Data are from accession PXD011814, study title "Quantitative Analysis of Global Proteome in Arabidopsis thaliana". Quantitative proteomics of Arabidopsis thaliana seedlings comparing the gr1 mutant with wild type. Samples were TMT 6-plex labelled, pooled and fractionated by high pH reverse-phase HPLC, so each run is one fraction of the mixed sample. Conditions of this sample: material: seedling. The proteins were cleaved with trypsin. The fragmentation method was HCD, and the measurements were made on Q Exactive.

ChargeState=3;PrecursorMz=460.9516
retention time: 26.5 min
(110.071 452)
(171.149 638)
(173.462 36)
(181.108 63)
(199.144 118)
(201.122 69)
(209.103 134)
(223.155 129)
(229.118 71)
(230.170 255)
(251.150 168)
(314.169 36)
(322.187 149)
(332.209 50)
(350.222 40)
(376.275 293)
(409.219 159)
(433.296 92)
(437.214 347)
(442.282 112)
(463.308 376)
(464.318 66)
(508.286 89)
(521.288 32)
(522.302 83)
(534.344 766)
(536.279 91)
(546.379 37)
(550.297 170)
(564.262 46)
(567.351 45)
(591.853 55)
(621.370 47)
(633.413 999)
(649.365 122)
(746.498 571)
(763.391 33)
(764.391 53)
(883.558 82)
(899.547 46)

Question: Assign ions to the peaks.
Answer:
  376.275 y1+
  463.308 y2+
  534.344 y3+
  633.413 y4+
  746.498 y5+
  883.558 y6+
  442.282 y6++
  591.853 y9++
  199.144 b2+
  314.169 b3+
  223.155 y2-H2O++
  171.149 a2+
  181.108 int. AH-CO
  201.122 int. DL-CO
  209.103 int. AH
  229.118 int. DL
  251.150 int. HL
  322.187 int. LAH
  437.214 int. DLAH
  110.071 imm. H
  230.170 whole tag

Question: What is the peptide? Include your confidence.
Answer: VVDLAHLVASK(+229.16)
Certainty: firm, 99%

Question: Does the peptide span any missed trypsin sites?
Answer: None present.